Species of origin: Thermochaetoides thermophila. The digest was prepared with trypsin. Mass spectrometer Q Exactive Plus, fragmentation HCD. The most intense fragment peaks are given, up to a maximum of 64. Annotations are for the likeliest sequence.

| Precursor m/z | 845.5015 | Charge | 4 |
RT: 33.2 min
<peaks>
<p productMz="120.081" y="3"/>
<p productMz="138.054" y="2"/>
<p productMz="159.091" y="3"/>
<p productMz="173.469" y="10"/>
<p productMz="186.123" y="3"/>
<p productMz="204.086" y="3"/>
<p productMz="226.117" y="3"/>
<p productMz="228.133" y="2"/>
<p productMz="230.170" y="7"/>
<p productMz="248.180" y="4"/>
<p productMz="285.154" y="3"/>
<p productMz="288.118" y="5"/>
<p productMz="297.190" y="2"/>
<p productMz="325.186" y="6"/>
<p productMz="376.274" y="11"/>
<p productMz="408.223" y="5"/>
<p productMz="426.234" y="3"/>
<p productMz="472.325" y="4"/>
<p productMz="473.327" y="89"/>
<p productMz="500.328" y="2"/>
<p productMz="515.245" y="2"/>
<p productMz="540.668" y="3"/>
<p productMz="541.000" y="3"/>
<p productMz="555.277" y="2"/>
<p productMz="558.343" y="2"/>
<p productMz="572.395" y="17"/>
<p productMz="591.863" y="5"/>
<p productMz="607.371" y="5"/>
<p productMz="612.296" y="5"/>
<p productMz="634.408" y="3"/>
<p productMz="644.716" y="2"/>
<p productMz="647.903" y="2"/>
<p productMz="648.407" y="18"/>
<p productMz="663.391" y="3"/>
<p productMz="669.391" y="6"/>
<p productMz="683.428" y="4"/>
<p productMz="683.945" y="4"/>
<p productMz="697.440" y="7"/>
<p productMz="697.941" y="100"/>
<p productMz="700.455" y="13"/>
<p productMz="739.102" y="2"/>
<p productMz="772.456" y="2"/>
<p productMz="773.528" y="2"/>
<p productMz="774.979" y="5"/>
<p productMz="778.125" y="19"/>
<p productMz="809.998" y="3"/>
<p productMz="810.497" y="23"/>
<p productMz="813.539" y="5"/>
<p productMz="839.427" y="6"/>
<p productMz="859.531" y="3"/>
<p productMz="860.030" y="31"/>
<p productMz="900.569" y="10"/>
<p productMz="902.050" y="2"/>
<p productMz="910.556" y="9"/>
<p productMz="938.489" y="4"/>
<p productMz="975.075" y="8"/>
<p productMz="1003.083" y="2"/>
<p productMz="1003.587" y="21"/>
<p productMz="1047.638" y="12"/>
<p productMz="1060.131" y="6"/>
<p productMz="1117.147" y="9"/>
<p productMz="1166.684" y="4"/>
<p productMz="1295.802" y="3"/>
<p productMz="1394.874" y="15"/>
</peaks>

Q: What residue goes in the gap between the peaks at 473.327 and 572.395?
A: The distance between the peaks is 99.068, which fits the residue mass of valine (V), 99.068.

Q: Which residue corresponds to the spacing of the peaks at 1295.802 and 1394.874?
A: A difference of 99.072 is observed; it matches valine (V), residue mass 99.068.

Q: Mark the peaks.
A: 120.08 imm. F; 226.12 PAG internal; 228.13 LN internal; 230.17 intact tag; 285.15 GLN internal; 288.12 TEG internal; 325.19 QVP internal; 376.27 y1; 426.23 PGAVT internal; 473.33 y2; 555.28 PGAVTE internal; 572.40 y3; 591.86 b8++; 648.41 b9++; 683.43 y4-NH3; 697.94 b10++; 700.46 y4; 773.53 b3; 774.98 b12++; 810.50 b13++; 813.54 y5; 860.03 b14++; 900.57 y6; 910.56 b15++; 975.08 b16++; 1003.59 b17++; 1047.64 y7; 1060.13 b18++; 1117.15 b19++; 1166.68 b20++; 1295.80 b9; 1394.87 b10

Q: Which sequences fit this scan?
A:
- [+229.1629]-SVK[+229.1629]PAGPSLVPGAVTEGLNVFSLQVPK[+229.1629] 99%

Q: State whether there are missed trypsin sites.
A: Missed sites: 0.

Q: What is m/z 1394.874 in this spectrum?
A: That's b10 at m/z 1394.874, in other words the first 10 residues (SVKPAGPSLV), charge 1+.

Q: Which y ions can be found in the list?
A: y1, y2, y3, y4, y5, y6 and y7.